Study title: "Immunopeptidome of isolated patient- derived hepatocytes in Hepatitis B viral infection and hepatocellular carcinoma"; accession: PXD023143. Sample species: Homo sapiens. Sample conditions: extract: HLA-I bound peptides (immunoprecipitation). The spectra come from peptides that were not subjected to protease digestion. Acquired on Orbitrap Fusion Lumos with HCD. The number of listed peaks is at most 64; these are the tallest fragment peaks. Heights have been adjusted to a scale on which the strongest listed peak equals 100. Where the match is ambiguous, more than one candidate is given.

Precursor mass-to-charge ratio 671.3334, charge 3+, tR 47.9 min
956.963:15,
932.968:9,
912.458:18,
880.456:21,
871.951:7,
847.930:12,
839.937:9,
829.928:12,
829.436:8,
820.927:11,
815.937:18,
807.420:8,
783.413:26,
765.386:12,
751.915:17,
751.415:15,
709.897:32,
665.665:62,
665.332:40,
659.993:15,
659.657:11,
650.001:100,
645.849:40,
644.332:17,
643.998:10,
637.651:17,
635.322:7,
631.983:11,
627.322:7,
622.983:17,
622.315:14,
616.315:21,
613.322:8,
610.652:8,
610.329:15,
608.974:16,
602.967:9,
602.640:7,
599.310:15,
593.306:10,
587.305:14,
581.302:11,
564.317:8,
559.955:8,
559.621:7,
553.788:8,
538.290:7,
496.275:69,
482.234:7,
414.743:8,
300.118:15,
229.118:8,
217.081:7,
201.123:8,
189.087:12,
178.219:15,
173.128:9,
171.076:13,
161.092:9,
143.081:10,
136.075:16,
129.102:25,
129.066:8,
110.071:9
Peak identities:
496.28 y8++
553.79 y9++ +D
610.33 y10++ +I
645.85 y11++ +A
709.90 y12++ +K
783.41 y13++ +M[Oxidation]
847.93 y14++ +E
912.46 y15++ +E
637.65 y16+++ +S
189.09 b2 +TS
751.42 y13-CH4SO++
815.94 y14-CH4SO++
880.46 y15-CH4SO++
171.08 b2-H2O
300.12 b3-H2O
161.09 a2
650.00 prec-CH4SO+++
665.33 prec-H2O+++
136.08 immonium Y
665.67 prec-H2O+++ M+1
751.92 y13-CH4SO++ M+1
Top candidate: TSEEM[Oxidation]KAIDGLNRNVRY
Reliability: 99%
Modifications: oxidation on M5; Formula: C83H138N26O30S; Calculated monoisotopic mass: 2010.9793 Da; Precursor error: -0.5 ppm; Intensity explained: 55%; Bonds covered: 9 of 16; Precursor neutral mass: 2010.978 Da